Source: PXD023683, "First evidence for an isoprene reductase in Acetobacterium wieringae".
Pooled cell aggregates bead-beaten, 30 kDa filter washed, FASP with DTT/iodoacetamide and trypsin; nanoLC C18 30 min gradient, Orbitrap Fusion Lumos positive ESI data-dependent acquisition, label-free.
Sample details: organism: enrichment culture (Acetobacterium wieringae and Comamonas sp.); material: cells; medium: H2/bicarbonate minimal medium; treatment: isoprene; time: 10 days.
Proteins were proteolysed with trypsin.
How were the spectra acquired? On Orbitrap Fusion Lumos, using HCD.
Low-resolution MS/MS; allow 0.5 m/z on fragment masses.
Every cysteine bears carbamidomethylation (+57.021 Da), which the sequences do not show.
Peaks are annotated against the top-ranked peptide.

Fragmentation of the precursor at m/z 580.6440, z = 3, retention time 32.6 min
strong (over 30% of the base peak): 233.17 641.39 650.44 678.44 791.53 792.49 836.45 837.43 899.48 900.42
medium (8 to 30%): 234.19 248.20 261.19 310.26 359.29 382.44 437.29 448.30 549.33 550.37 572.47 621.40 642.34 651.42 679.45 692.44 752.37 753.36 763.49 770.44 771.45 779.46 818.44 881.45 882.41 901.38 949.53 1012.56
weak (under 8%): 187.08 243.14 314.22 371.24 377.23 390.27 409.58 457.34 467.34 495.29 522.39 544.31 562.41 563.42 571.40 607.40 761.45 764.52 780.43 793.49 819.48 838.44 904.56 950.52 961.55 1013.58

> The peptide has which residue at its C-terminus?
K, that is, lysine.

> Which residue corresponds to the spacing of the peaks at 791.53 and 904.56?
The difference is 113.03, which corresponds to leucine or isoleucine (L/I), residue mass 113.08.

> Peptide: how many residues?
Residue count: 17.

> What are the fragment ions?
248.20 is y2 +TK, 377.23 is y3 +E, 448.30 is y4 +A, 549.33 is y5 +T, 650.44 is y6 +T, 779.46 is y7 +E, 390.27 is y7²⁺, 836.45 is y8 +G, 949.53 is y9 +L, 437.29 is b4, 621.40 is b6 +IA, 678.44 is b7 +G, 791.53 is b8 +L, 904.56 is b9 +L, 961.55 is b10 +G, 359.29 is y3-H2O, 761.45 is y7-H2O, 818.44 is y8-H2O, 522.39 is a5, 651.42 is y6 M+1, 679.45 is b7 M+1, 780.43 is y7 M+1, 792.49 is b8 M+1, 837.43 is y8 M+1, 950.52 is y9 M+1

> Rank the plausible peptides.
VAHEIAGLLGETTAETK
Reliability: 0.99

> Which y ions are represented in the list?
y2, y3, y4, y5, y6, y7, y8 and y9.